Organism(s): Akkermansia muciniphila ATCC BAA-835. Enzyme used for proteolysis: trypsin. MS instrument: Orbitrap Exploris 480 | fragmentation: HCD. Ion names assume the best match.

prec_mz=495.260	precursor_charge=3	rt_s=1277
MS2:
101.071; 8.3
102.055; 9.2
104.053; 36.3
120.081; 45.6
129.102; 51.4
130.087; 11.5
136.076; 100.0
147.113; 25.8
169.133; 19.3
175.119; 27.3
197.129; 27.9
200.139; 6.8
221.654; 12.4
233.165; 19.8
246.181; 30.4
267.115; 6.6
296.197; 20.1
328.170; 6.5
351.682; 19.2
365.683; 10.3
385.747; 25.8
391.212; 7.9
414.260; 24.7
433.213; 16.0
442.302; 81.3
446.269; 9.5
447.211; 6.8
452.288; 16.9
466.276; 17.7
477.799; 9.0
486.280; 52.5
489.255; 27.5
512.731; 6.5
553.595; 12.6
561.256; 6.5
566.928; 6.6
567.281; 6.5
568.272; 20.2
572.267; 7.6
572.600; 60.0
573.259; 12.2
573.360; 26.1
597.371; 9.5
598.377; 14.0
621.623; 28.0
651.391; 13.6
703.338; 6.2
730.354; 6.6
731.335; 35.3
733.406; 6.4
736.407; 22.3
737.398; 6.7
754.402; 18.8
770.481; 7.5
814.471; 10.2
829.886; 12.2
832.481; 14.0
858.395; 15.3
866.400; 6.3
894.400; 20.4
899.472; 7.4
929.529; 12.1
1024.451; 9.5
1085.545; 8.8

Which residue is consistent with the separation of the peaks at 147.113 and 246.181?
The gap comes to 99.068. The residue that fits is valine (V), residue mass 99.068.

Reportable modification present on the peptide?
Nope.

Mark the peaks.
y1 = 147.113, y2 = 246.181, y4 = 442.302, y4^2+ = 221.654, y6 = 736.407, y7 = 899.472, y1-H2O = 129.102, y1-NH3 = 130.087, b6-NH3 = 568.272, b7-H2O = 730.354, b7-NH3 = 731.335, b7-H2O^2+ = 365.683, b8-NH3 = 894.400, b8-H2O^2+ = 447.211, b9-H2O = 1024.451, b9-H2O^2+ = 512.731, b10-H2O^2+ = 561.256, a1 = 101.071, precursor-H2O^3+ = 489.255, int PV-CO = 169.133, int PV = 197.129, int AK = 200.139, int PVV = 296.197, int MPV = 328.170, imm(E) = 102.055, imm(M) = 104.053, imm(Y) = 136.076

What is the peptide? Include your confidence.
{"QAAKGEYYMPVVK": "confident"}

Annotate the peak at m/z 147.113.
m/z: 147.113 | Ion: y1 | Description: the last residue (K), charge 1+

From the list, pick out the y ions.
y1, y2, y4, y6 and y7.